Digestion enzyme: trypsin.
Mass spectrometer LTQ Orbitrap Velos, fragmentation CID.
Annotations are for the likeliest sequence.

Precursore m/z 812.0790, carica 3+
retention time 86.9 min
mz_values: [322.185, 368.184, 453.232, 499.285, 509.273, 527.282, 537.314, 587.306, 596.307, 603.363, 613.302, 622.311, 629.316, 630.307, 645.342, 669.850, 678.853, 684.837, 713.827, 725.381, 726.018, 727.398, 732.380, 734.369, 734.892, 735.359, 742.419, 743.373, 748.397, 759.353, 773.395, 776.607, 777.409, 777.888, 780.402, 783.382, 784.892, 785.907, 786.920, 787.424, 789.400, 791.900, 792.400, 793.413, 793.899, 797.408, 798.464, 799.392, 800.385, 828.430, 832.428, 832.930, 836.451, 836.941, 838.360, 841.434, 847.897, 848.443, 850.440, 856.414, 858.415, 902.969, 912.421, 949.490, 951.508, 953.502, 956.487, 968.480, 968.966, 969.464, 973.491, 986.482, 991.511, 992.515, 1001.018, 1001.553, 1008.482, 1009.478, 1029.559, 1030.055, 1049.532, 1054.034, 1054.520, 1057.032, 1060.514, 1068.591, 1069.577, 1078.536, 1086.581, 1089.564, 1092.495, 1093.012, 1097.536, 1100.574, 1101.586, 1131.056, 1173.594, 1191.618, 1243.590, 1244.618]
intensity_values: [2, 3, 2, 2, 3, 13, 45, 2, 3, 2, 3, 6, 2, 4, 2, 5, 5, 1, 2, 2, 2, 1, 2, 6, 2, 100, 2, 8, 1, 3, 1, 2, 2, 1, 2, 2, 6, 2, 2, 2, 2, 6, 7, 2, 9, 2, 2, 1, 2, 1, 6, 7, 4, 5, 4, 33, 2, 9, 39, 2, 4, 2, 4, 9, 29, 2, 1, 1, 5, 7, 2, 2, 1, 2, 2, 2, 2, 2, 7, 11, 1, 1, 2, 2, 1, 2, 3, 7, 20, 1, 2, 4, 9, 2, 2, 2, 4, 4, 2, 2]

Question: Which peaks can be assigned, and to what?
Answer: y2 (322.185), y6 2+ (368.184), y3 (453.232), y10-H2O 2+ (587.306), y10 2+ (596.307), b12-H2O 2+ (613.302), b12 2+ (622.311), b6 (630.307), b13-H2O 2+ (669.850), b13 2+ (678.853), b14-H2O 2+ (734.369), y6 (735.359), b14 2+ (743.373), b7 (759.353), y14-NH3 2+ (780.402), b15-H2O 2+ (784.892), b15 2+ (793.899), b16-H2O 2+ (841.434), y7 (848.443), b16 2+ (850.440), b8 (858.415), y16 2+ (902.969), y8 (949.490), b9-H2O (968.480), b9-NH3 (969.464), b9 (986.482), b19 2+ (991.511), b20 2+ (1057.032), y9-H2O (1060.514), y9 (1078.536), y10-H2O (1173.594), y10 (1191.618)

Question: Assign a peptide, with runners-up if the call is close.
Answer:
- GKEDTVEVQGTVLETLPNAMFR (99%)